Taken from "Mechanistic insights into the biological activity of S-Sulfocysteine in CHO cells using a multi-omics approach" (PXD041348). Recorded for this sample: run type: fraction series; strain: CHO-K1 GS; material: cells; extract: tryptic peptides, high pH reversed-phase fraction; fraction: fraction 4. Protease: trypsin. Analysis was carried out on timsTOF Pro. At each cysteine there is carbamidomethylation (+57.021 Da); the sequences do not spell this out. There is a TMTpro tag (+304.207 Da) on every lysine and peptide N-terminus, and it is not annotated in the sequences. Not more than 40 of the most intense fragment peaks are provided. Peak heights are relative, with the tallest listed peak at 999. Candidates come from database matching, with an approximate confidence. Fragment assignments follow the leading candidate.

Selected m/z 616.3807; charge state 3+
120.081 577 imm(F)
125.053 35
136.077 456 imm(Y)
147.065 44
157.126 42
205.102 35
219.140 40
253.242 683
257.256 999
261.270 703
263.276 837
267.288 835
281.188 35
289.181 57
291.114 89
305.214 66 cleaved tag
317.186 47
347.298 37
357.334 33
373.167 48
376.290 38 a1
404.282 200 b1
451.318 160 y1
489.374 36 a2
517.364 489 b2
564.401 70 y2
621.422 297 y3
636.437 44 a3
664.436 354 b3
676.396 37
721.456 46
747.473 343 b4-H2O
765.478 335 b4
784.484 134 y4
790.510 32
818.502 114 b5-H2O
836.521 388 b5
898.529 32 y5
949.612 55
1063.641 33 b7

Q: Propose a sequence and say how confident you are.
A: VLFTALNYGLK
Confidence in the match: firm